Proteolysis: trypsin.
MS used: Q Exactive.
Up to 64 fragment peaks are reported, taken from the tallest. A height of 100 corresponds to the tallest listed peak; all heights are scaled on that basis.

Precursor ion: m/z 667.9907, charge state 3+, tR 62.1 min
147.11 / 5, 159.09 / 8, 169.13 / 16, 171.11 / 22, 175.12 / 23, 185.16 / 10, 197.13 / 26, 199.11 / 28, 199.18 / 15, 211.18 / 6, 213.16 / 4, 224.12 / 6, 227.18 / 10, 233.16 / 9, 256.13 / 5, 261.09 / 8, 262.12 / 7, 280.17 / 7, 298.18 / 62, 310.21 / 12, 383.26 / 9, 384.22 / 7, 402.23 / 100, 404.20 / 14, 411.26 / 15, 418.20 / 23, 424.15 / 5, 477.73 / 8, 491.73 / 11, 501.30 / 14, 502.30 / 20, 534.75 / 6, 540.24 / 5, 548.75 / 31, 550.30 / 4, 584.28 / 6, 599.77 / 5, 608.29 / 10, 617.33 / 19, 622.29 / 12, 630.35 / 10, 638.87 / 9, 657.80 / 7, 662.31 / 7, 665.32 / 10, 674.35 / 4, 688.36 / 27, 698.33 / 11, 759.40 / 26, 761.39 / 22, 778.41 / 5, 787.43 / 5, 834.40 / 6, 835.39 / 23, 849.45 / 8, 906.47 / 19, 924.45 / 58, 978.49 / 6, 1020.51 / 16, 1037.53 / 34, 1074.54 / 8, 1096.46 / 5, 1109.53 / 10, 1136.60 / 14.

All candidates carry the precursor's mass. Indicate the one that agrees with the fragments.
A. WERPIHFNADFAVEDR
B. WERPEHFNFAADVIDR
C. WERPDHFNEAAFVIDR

(B)
Match counts for b and y ions: 1 for A, 14 for B and 2 for C.

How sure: almost certain
Explained peaks: y1 = 175.12, y4 = 502.30, y5 = 617.33, y6 = 688.36, y7 = 759.40, y8 = 906.47, y9 = 1020.51, b5 = 698.33, b6 = 835.39, b6^2+ = 418.20, b7^2+ = 491.73, b8^2+ = 548.75, b9^2+ = 622.29, b10^2+ = 657.80, b8-17^2+ = 540.24, precursor-17^3+ = 662.31, imm(W) = 159.09
Another precursor seems to contribute: TPVIYMEVPGTK/2 at m/z 667.85, with y1 = 147.11, b2 = 199.11, b3 = 298.18, y4 = 402.23, b4 = 411.26, y5 = 501.30, y6 = 630.35, y7 = 761.39, b7 = 834.40, y8 = 924.45, y9 = 1037.53, y10 = 1136.60